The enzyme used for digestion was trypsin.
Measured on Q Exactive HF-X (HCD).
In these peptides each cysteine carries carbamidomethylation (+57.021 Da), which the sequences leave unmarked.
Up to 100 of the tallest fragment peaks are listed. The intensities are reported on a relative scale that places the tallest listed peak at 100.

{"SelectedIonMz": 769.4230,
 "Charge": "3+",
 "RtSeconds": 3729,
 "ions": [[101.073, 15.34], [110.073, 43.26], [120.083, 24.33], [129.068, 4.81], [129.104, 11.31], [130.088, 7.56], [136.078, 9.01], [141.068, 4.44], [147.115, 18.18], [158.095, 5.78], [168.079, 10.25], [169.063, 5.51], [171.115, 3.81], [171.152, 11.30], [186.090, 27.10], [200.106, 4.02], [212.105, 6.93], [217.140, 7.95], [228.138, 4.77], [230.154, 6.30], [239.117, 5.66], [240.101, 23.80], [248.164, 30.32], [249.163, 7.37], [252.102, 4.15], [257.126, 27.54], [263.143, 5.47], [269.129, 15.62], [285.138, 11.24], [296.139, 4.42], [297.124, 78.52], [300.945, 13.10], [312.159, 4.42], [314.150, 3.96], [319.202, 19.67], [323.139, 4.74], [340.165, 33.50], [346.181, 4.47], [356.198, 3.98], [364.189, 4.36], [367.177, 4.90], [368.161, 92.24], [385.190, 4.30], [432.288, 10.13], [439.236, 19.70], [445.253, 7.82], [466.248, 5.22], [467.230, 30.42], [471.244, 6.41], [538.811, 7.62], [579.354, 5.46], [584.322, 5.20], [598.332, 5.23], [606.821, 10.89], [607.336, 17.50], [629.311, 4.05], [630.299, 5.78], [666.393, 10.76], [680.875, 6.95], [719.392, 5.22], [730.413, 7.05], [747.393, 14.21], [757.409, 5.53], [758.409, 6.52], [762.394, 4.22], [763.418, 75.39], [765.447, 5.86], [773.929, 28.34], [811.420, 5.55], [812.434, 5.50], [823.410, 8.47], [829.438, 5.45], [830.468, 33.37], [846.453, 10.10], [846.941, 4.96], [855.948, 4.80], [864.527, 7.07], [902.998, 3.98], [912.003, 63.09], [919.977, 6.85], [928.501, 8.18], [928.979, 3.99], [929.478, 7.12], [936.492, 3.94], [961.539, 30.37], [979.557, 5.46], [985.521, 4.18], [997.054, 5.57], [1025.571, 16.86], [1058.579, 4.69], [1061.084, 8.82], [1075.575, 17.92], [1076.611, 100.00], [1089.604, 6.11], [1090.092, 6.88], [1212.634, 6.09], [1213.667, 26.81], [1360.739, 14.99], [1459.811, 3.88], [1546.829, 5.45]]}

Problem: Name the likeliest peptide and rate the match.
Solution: {"QGAGAVYLSVFHPDVVSFLATK": "99%"}

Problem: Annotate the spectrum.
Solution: 101.07 a1+; 110.07 immonium H; 120.08 immonium F; 129.07 int. GA; 129.10 y1-H2O+; 130.09 y1-NH3+; 136.08 immonium Y; 147.12 y1+; 158.10 a2+; 168.08 b2-H2O+; 169.06 b2-NH3+; 171.12 int. AV; 186.09 b2+; 200.11 int. AGA; 228.14 int. GAV; 230.15 y2-H2O+; 239.12 b3-H2O+; 240.10 b3-NH3+; 248.16 y2+; 257.13 b3+; 263.14 int. VY; 285.14 int. FH; 296.14 b4-H2O+; 297.12 b4-NH3+; 312.16 int. PDV; 314.15 b4+; 319.20 y3+; 346.18 int. YLS-H2O; 364.19 int. YLS; 367.18 b5-H2O+; 368.16 b5-NH3+; 385.19 b5+; 432.29 y4+; 466.25 b6-H2O+; 467.23 b6-NH3+; 471.24 int. SVFH; 538.81 y10++; 579.35 y5+; 598.33 y11-H2O++; 606.82 b12-H2O++; 607.34 y11++; 629.31 b7-H2O+; 630.30 b7-NH3+; 666.39 y6+; 680.88 y12++; 730.41 y13++; 762.39 b15-H2O++; 763.42 precursor-H2O+++; 765.45 y7+; 773.93 y14++; 812.43 b16-NH3++; 829.44 b9-H2O+; 830.47 y15++; 855.95 b17-NH3++; 864.53 y8+; 903.00 y16-H2O++; 912.00 y16++; 928.50 b10-H2O+; 928.98 b18-H2O++; 929.48 b10-NH3+; 961.54 y17++; 979.56 y9+; 985.52 b19-H2O++; 997.05 y18++; 1025.57 y19++; 1061.08 y20++; 1075.58 b11-H2O+; 1076.61 y10+; 1089.60 y21++; 1212.63 b12-H2O+; 1213.67 y11+; 1360.74 y12+; 1459.81 y13+; 1546.83 y14+

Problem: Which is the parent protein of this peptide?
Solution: Ribonucleoside-diphosphate reductase (CKN69_03935, A0A7Z8D0Y5, Carnobacterium divergens), residues 261 to 282; the same sequence is also encoded elsewhere (other genes: 3).

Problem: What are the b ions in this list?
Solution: b2, b3, b4 and b5.

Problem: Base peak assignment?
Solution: m/z 1076.611 is labelled y10+, which refers to the last 10 residues (PDVVSFLATK), charge 1+.

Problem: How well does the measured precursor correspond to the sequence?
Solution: The theoretical value, m/z 769.4108, yields a relative error of +15.8 ppm.